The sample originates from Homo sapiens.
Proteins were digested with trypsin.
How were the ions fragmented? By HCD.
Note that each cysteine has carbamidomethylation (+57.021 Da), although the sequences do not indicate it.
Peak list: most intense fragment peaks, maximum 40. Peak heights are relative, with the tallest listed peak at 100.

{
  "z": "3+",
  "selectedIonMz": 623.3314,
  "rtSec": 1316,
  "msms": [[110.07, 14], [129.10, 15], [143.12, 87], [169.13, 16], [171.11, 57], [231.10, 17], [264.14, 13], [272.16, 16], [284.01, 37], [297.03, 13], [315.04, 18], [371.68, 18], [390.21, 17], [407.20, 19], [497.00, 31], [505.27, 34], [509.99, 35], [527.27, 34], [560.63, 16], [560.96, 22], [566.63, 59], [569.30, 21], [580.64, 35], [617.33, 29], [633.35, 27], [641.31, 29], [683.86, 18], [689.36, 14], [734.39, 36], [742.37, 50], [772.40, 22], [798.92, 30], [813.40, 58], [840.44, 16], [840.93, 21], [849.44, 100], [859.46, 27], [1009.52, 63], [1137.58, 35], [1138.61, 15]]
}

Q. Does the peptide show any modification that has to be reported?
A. Modifications to report: none.

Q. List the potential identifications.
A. AVTETTKGAPVATNHQSR
Est. probability: 99%
Not ruled out: nothing close

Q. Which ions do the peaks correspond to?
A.
| m/z | ion |
|---|---|
| 110.07 | imm. H |
| 143.12 | a2 |
| 171.11 | b2 |
| 231.10 | TE internal |
| 264.14 | y4++ |
| 272.16 | b3 |
| 371.68 | y6++ |
| 390.21 | y3 |
| 407.20 | y7++ |
| 505.27 | y9++ |
| 527.27 | y4 |
| 566.63 | y16+++ |
| 569.30 | y11++ |
| 617.33 | prec-H2O+++ |
| 633.35 | y12++ |
| 641.31 | y5 |
| 683.86 | y13++ |
| 734.39 | y14++ |
| 742.37 | y6 |
| 798.92 | y15++ |
| 813.40 | y7 |
| 840.44 | y16-H2O++ |
| 840.93 | y16-NH3++ |
| 849.44 | y16++ |
| 859.46 | b9 |
| 1009.52 | y9 |
| 1137.58 | y11 |